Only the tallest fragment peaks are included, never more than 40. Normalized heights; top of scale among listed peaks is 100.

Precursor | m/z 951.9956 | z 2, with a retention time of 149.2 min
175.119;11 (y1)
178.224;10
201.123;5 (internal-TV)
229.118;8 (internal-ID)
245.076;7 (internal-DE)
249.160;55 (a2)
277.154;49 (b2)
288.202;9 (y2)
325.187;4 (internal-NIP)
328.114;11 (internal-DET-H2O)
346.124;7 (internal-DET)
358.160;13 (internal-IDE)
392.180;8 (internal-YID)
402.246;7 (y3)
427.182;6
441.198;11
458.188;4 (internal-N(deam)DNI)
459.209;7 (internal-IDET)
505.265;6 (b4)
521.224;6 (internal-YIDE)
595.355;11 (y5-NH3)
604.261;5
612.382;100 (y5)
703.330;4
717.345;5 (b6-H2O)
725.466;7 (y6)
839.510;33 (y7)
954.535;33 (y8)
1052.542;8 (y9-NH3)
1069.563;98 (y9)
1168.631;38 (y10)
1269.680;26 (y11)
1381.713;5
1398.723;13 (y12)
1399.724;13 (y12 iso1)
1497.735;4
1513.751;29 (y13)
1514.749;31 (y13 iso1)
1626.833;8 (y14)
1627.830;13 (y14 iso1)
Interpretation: LYIDETVN(deam)DNIPLNLR, probability 99%
PTMs: deamidation on N8 | Elemental formula: C84H135N21O29 | Monoisotopic mass: 1901.9735 Da | Precursor error: +1.7 ppm | Bonds covered: 13 of 15 | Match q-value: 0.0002 | Taxon: Mus musculus | Order taken from the database: L1-Y2, P12-L13

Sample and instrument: Sample organism: Mus musculus. Recorded for this sample: strain: TSGFP trophoblast stem cell line; material: trophoblast stem cells; genotype: Tbl1x-3xFlag overexpression; treatment: PD0325901; dose: 3 µM; extract: anti-FLAG co-immunoprecipitation of nuclear extract, on-bead digest; method: Orbitrap Fusion Lumos. Protease: trypsin. For these spectra the fragmentation method was HCD.